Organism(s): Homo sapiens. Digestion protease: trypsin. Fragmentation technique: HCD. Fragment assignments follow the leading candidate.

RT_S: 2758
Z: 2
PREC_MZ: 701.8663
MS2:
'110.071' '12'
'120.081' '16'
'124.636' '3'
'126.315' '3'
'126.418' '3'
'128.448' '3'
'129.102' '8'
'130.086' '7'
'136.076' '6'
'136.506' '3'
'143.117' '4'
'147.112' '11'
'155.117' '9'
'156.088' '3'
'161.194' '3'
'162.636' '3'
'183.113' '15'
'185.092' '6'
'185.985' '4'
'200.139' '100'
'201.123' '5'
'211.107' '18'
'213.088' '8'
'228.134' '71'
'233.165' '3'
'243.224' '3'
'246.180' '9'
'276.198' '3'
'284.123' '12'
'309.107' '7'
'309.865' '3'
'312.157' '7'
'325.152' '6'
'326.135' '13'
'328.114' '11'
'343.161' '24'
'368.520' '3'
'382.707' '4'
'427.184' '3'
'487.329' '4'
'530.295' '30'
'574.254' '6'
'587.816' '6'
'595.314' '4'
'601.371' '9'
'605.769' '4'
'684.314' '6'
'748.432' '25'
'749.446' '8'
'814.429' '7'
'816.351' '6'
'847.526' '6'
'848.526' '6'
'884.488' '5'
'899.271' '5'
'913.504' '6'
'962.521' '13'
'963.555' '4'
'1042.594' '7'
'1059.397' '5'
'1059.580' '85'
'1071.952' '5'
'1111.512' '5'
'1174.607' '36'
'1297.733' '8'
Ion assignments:
y1	147.112
y2	246.180
y4	487.329
y5	601.371
y6	748.432
y8	962.521
y9	1059.580
y9^2+	530.295
y10	1174.607
b2	228.134
b3	343.161
y1-H2O	129.102
y1-NH3	130.086
b2-NH3	211.107
b3-H2O	325.152
b3-NH3	326.135
a2	200.139
int DP-CO	185.092
int DP	213.088
int PDV	312.157
int DPD	328.114
int DPDV	427.184
F immonium	120.081
Sequence: NLDPDVFNQIVK picked at isotope +1 (prob. 90%)
Modifications: none; Formula: C63H100N16O20; Calculated monoisotopic mass: 1400.7300 Da; Intensity explained: 70%; Backbone bonds with an ion: 8 of 11; Observed mass: 1401.718 Da (M+1 peak); Order not shown by the fragments: N1-L2, D5-V6, Q9-I10